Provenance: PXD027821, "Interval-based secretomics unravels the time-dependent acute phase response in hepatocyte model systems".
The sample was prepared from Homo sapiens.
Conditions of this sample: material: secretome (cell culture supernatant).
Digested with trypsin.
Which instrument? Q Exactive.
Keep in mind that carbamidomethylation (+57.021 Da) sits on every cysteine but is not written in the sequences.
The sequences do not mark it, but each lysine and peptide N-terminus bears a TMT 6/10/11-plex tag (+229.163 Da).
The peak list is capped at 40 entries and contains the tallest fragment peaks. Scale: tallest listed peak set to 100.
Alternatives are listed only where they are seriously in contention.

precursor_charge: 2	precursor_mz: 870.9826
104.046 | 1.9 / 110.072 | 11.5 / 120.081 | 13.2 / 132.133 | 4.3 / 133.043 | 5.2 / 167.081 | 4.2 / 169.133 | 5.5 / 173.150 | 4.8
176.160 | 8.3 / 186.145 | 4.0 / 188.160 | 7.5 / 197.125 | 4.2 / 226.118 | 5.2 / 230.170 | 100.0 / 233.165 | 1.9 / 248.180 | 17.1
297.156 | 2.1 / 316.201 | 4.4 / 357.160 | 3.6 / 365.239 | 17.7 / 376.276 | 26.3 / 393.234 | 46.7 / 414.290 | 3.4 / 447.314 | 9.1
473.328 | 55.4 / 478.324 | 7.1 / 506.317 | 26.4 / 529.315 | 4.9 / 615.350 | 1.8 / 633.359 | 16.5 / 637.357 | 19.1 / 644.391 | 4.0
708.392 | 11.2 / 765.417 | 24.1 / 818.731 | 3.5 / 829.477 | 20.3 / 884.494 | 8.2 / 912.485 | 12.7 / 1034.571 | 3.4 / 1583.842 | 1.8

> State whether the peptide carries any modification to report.
No, nothing to report.

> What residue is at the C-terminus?
The residue is lysine (K).

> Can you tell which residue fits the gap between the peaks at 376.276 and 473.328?
The residue matching the gap of 97.052 is proline (P), residue mass 97.053.

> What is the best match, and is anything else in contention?
YIMAGFPVCPK
Probability correct: 99%

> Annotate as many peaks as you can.
imm. F = 120.081; imm. C(cam) = 133.043; tag ion = 230.170; internal PVC = 357.160; a_1 = 365.239; y_1 = 376.276; b_1 = 393.234; y_2 = 473.328; a_2 = 478.324; b_2 = 506.317; y_3-H2O = 615.350; y_3 = 633.359; b_3 = 637.357; b_4 = 708.392; b_5 = 765.417; y_5 = 829.477; a_6 = 884.494; b_6 = 912.485

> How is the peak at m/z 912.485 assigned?
The signal at m/z 912.485 is annotated b_6: the first 6 residues (YIMAGF), charge 1+.

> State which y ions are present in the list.
y1, y2, y3 and y5.

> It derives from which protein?
2',5'-phosphodiesterase 12 (PDE12, Q6L8Q7), residues 172 to 182.

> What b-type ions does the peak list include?
b1, b2, b3, b4, b5 and b6.